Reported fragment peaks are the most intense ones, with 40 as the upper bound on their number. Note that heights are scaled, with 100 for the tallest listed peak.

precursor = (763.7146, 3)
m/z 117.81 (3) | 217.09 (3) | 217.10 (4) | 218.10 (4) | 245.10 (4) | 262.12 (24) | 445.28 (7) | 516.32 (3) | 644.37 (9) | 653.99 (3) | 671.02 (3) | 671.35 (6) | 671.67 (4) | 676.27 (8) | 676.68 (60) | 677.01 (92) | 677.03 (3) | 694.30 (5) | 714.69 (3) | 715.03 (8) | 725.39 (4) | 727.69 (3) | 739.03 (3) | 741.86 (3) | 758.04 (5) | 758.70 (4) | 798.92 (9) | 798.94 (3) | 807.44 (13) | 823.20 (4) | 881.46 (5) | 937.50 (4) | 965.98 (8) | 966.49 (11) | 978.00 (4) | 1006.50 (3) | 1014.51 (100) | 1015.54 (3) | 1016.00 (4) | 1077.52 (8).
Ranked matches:
1. FNPGNYFTKGGADLYQAQLKG	fairly confident
PTMs: none
Molecular formula: C105H153N27O31
Bonds covered: 9 of 20
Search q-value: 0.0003
Precursor neutral mass: 2288.122 Da
Order taken from the database: G4-Y6, T8-L14, Q18-G21
Labelled peaks: b2-NH3 at 245.10 | b2 at 262.12 | y4 at 445.28 | y5 at 516.32 | y6 at 644.37 | b6-NH3 at 676.27 | y19 3+ at 676.68 | y19 3+ 13C at 677.01 | y20 3+ at 714.69 | y14 2+ at 725.39 | b14 2+ at 741.86 | p-NH3 3+ at 758.04 | y15 2+ at 798.92 | y7 at 807.44 | y18 2+ at 965.98 | y18 2+ 13C at 966.49 | y19 2+ at 1014.51

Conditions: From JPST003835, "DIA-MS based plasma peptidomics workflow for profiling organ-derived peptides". Organism of origin: Mus musculus. Conditions of this sample: material: muscle; extract: endogenous peptide extract. The experiment did not involve protease digestion of the sample. Instrument used: timsTOF HT.